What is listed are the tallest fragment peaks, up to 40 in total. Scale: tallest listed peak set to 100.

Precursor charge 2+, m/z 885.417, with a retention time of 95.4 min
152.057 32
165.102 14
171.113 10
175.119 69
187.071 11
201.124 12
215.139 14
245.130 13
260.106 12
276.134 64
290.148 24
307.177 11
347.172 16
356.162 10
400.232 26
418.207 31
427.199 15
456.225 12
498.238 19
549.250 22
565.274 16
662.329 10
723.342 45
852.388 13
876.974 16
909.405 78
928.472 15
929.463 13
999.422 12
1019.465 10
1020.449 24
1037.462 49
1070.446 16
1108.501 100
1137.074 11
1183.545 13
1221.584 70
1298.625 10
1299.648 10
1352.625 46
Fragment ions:
175.12 y1 +R
565.27 y4 +FQD
723.34 y6 +GT
852.39 y7 +E
909.41 y8 +G
1037.46 y9 +Q
1108.50 y10 +A
1221.58 y11 +L
290.15 b3 +AAF
418.21 b4 +Q
549.25 b5 +M
662.33 b6 +L
1352.63 b13
1019.47 y9-18
1020.45 y9-17
187.07 internal GE
245.13 internal ML
260.11 internal QM
276.13 internal FQ
347.17 internal AFQ
Best hit: AAFQMLAQGEGTFQDR
Match confidence: 99%
Modified residues: none
Elemental formula: C76H116N22O25S
Calculated monoisotopic mass: 1768.8203 Da
Share of listed intensity explained: 71%
Bond coverage: 11 of 15
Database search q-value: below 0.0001
From protein: Acyl-[acyl-carrier-protein]--UDP-N-acetylglucosamine O-acyltransferase (lpxA, Q5LSU3)
Position in protein: 213-228
Species: Ruegeria pomeroyi
Order not fixed by the main ion series: A1-F3, G11-T12, Q14-D15

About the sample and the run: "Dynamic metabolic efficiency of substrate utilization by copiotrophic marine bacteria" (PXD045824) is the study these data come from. Species in the dataset: Alteromonas macleodii and Ruegeria pomeroyi DSS-3. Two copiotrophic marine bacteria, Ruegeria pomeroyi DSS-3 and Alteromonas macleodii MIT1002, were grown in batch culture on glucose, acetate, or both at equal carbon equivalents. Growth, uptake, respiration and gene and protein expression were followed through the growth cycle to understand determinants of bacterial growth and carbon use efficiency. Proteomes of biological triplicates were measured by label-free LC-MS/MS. Sample details: strain: DSS-3; material: cells; medium: glucose + acetate. Protease: trypsin. Acquisition was done on Orbitrap Fusion.